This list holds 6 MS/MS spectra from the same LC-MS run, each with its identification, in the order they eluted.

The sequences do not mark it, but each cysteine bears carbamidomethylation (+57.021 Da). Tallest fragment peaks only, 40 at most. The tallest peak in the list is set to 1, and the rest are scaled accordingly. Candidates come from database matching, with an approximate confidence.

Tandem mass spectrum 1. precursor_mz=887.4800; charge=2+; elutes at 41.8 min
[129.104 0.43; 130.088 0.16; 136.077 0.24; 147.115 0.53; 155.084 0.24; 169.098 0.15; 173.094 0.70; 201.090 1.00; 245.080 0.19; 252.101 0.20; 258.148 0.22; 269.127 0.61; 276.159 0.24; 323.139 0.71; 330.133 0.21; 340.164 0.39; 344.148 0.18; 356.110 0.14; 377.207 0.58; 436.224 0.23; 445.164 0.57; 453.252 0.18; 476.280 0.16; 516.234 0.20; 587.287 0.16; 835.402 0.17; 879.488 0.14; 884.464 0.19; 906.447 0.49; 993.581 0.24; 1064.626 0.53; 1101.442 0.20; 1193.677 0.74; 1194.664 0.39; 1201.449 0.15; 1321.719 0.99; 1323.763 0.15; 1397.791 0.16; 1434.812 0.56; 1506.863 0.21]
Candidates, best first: {"NGPALQEAYVRVVTEK": "fairly confident"}
Mods: none
Fragment assignments:
201.090,EA internal
1321.719,y11
1193.677,y10
323.139,b4-17
173.094,EA-28 internal
269.127,b3
377.207,y3
1434.812,y12
1064.626,y9
147.115,y1
129.104,y1-18
340.164,b4
993.581,y8
136.077,immonium Y
276.159,y2
155.084,GP internal
436.224,b5-17
258.148,y2-18
252.101,b3-17
453.252,b5
1397.791,b13
476.280,y4
130.088,y1-17
169.098,PA internal

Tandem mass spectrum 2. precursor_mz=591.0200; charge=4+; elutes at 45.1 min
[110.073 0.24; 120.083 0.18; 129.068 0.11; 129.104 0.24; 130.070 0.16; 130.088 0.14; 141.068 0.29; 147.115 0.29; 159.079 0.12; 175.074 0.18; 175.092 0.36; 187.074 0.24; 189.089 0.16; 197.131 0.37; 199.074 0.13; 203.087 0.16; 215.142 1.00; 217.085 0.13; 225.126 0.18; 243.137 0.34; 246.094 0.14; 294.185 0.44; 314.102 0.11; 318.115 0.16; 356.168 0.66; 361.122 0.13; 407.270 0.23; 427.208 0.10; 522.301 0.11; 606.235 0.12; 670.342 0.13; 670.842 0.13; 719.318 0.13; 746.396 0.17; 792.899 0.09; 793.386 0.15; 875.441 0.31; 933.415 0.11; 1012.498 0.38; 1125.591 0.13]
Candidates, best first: {"ELMADSEN(deam)MDVLHESHDIFK": "confident"}
Mods: deamidation on N8
Fragment assignments:
215.142,a2
356.168,b3-18
294.185,y2
1012.498,y8
175.092,MA-28 internal
243.137,b2
875.441,y7
147.115,y1
110.073,immonium H
129.104,y1-18
187.074,AD internal
407.270,y3
120.083,immonium F
225.126,b2-18
746.396,y6
203.087,MA internal
318.115,MAD internal
189.089,SE-28 internal
793.386,y13^2
130.088,y1-17
199.074,SE-18 internal
670.842,y11^2 isotope
1125.591,y9
670.342,y11^2
217.085,SE internal
159.079,AD-28 internal
522.301,y4
427.208,b4-18

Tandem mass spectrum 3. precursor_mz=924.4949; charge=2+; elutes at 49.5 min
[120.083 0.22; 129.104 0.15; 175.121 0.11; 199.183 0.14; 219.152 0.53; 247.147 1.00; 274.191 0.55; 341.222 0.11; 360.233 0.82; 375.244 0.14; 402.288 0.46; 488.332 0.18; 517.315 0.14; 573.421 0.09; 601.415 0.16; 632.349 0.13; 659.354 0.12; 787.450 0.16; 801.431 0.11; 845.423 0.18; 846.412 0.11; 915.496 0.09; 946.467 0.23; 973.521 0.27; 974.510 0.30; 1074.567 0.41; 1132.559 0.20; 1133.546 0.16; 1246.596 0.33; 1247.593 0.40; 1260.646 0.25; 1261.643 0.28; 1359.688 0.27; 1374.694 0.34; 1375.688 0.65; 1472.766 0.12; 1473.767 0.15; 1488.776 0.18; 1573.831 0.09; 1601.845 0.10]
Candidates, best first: {"FVLIN(deam)WTGEGVNDVRK": "confident"}
Mods: deamidation on N5
Fragment assignments:
247.147,b2
360.233,b3
1375.688,y12
219.152,a2
402.288,y3
1074.567,y10
1261.643,y11 isotope
973.521,y9
1260.646,y11
120.083,immonium F
1488.776,y13
787.450,y7
129.104,y1-18
517.315,y4
801.431,y14^2
1601.845,y14
915.496,parent-18^2

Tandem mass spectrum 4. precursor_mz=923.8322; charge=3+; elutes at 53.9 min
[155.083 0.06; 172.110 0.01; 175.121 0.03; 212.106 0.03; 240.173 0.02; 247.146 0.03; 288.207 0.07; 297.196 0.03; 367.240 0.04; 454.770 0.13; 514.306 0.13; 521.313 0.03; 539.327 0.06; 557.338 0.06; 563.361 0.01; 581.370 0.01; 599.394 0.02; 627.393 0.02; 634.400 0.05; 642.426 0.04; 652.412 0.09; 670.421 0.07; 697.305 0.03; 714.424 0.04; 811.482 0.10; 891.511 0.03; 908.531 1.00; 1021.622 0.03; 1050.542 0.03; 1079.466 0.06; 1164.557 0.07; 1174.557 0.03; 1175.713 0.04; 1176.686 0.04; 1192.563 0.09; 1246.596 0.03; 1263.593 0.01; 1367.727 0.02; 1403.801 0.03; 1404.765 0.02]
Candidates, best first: {"LGLTTLAPGEMGPGAGGGGPGLPPSLPELR": "fairly confident"}
Mods: none
Fragment assignments:
908.531,y8
514.306,y4
454.770,y8^2
811.482,y7
652.412,b7-18
670.421,b7
288.207,y2
155.083,PG internal
714.424,y6
367.240,b4-18
642.426,a7
212.106,GPG internal
891.511,y8-17
1021.622,y9
1050.542,y23^2
175.121,y1
627.393,y5
581.370,b6-18

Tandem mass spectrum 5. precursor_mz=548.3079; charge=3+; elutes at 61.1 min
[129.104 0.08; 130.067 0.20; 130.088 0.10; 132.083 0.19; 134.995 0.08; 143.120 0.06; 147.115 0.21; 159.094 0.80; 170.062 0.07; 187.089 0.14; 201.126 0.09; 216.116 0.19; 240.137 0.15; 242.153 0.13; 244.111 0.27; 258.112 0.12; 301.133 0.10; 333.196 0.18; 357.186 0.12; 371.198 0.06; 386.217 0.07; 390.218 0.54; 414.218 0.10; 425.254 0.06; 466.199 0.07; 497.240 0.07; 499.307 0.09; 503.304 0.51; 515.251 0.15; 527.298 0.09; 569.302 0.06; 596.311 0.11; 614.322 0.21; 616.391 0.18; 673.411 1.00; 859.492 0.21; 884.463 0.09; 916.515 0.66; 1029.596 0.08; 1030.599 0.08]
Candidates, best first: {"GSLQEVIGWGLIGWK": "confident"}
Mods: none
Fragment assignments:
673.411,y6
159.094,immonium W
916.515,y8
390.218,y3
503.304,y4
244.111,GW internal
147.115,y1
859.492,y7
614.322,b6
216.116,GW-28 internal
333.196,y2
616.391,y5
240.137,b3-18
515.251,b5
242.153,LQ internal
258.112,QE internal
596.311,b6-18
414.218,IGWG internal
130.088,y1-17
301.133,GWG internal
201.126,SL internal
1030.599,y9 isotope
129.104,y1-18
1029.596,y9
497.240,b5-18
371.198,LQE internal

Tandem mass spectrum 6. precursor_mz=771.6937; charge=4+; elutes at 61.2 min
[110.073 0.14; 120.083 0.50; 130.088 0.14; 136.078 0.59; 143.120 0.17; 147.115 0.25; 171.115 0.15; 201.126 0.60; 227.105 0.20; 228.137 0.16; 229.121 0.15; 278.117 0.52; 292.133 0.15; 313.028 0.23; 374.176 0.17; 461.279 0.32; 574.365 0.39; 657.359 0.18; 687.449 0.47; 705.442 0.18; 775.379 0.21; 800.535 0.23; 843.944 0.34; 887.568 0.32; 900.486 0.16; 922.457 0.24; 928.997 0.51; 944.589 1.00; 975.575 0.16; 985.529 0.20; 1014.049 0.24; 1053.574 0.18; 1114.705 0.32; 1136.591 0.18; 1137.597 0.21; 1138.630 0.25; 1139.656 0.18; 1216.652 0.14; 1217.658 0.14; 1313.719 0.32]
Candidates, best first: {"LQLHAAISHQVDPEFLGLGLGSILLNSLK": "fairly confident"}
Mods: none
Fragment assignments:
944.589,y9
201.126,IS internal
928.997,b17^2
120.083,immonium F
687.449,y6
574.365,y5
843.944,b15^2
1114.705,y11
887.568,y8
461.279,y4
1313.719,b12
147.115,y1
1014.049,b19^2
800.535,y7
227.105,PE internal
657.359,b12^2
374.176,PEF internal
143.120,LG-28 internal
900.486,b16^2
228.137,QV internal
171.115,LG internal
130.088,y1-17
110.073,immonium H

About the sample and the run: Species: Homo sapiens. Peptides were produced with trypsin as the protease. The peptide ions were fragmented by HCD.